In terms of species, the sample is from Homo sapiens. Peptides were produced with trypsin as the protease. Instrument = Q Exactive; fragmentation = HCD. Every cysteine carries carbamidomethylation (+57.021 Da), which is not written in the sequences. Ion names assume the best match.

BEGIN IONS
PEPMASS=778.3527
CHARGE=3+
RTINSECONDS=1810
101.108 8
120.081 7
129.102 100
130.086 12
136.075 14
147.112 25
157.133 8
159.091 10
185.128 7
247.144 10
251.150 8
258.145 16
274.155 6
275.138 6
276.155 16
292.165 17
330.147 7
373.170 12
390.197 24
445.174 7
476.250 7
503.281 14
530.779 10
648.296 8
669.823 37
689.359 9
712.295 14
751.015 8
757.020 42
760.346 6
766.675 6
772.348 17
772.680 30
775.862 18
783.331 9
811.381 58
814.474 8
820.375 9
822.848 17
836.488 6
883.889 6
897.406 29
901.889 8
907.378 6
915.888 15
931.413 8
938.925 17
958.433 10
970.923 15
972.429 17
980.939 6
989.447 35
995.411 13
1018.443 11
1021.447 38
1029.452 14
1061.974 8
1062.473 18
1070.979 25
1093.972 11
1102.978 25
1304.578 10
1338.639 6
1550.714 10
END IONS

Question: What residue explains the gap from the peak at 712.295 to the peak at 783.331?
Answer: With a residue mass of 71.037, alanine (A) matches the gap of 71.036.

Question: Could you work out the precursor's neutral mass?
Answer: The neutral mass is 2332.036 Da, from (m/z − 1.00728) × 3.

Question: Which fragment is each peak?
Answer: 129.102 = y1-H2O, 811.381 = y13++, 757.020 = precursor-CH4SO+++, 1021.447 = y17++, 669.823 = y10++, 989.447 = y17-CH4SO++, 772.680 = precursor-NH3+++, 897.406 = y15++, 1070.979 = y18-CH4SO++, 1102.978 = y18++, 147.112 = y1, 390.197 = y3, 775.862 = y12++, 972.429 = b16++, 938.925 = y16-CH4SO++, 292.165 = b2, 822.848 = b14++, 772.348 = precursor-H2O+++, 258.145 = y2-H2O, 276.155 = y2, 915.888 = b15++, 970.923 = y16++, 1029.452 = b17++, 712.295 = b6, 136.075 = Imm-Y, 503.281 = y4, 995.411 = b9, 130.086 = y1-NH3, 373.170 = y3-NH3, 1093.972 = b18++, 159.091 = Imm-W, 1550.714 = y12, 530.779 = y8++, 783.331 = b7, 689.359 = y5, 931.413 = b9-CH4SO, 648.296 = b6-CH4SO, 101.108 = a1, 476.250 = b4-CH4SO, 274.155 = b2-H2O, 275.138 = b2-NH3, 1338.639 = y10, 907.378 = b15-NH3++

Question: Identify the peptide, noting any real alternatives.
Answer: KYTM[Oxidation]GDAPDYDRSQWLNEK
How sure: 0.99
Alternatives: none close

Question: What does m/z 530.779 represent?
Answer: For m/z 530.779, the assignment is y8++: the last 8 residues (RSQWLNEK), charge 2+.

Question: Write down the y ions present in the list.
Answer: y1, y2, y3, y4, y5, y8, y10, y12, y13, y15, y16, y17 and y18.

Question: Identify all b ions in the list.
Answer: b2, b6, b7, b9, b14, b15, b16, b17 and b18.